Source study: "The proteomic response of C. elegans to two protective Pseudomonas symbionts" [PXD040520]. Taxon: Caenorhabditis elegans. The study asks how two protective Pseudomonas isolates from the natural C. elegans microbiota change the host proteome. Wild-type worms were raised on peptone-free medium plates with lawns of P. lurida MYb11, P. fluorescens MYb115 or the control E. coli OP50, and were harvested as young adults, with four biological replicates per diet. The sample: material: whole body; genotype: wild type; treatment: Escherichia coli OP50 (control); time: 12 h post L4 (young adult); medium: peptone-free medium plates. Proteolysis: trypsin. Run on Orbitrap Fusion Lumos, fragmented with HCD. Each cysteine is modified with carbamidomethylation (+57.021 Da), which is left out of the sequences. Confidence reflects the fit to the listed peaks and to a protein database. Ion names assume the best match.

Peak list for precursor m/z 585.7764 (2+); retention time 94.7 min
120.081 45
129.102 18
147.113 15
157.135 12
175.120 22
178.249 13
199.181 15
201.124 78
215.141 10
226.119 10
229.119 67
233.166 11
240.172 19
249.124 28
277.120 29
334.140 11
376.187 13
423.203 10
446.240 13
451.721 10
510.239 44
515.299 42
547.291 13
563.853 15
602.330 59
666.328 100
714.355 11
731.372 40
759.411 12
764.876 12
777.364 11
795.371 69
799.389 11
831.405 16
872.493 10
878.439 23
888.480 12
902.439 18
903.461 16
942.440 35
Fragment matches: 175.120 -> y1, 423.203 -> y3, 510.239 -> y4, 666.328 -> y6, 795.371 -> y7, 942.440 -> y8, 229.119 -> b2, 376.187 -> b3, 446.240 -> y4-CH4SO, 602.330 -> y6-CH4SO, 731.372 -> y7-CH4SO, 777.364 -> y7-H2O, 878.439 -> y8-CH4SO, 201.124 -> a2, 249.124 -> FE-CO internal, 277.120 -> FE internal, 334.140 -> FEG internal, 120.081 -> imm. F
Proposed sequence: DLFEGVSM[Oxidation]TR - high
Modifications: oxidation on M8
Elemental formula: C49H79N13O18S
Theoretical neutral mass: 1169.5387 Da
Explained intensity: 69%
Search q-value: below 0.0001
Species: Caenorhabditis elegans
Order taken from the database: D1-L2, G5-V6, M8-T9